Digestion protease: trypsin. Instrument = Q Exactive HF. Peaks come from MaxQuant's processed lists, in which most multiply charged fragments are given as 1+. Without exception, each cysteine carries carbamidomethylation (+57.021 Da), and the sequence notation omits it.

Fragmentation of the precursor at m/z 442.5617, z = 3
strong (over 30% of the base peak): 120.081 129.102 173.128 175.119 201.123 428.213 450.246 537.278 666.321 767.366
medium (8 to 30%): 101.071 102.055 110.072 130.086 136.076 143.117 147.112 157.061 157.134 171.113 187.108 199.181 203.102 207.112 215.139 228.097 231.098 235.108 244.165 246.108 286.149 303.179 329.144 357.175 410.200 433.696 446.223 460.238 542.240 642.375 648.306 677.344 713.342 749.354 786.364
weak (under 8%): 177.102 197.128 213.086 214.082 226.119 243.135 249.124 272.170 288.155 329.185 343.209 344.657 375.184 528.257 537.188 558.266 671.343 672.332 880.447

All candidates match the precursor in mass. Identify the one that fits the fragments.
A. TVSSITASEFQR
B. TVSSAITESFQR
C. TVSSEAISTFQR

Option: B; peptide: TVSSAITESFQR. Matched fragment ions of the b and y series: 7 for A, 11 for B and 6 for C.

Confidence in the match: 99%
Peak labels: 101.071 -> Q immonium, 102.055 -> E immonium, 120.081 -> F immonium, 173.128 -> a2, 175.119 -> y1, 187.108 -> int(VS), 197.128 -> int(IT-18), 201.123 -> b2, 203.102 -> int(TE-28), 207.112 -> int(SF-28), 213.086 -> int(TE-18), 215.139 -> int(IT), 228.097 -> int(SSA-18), 231.098 -> int(TE), 235.108 -> int(SF), 246.108 -> int(SSA), 286.149 -> y2-17, 288.155 -> b3, 303.179 -> y2, 357.175 -> b4-18, 375.184 -> b4, 428.213 -> b5-18, 446.223 -> b5, 450.246 -> y3, 537.278 -> y4, 648.306 -> y5-18, 666.321 -> y5, 749.354 -> y6-18, 767.366 -> y6, 880.447 -> y7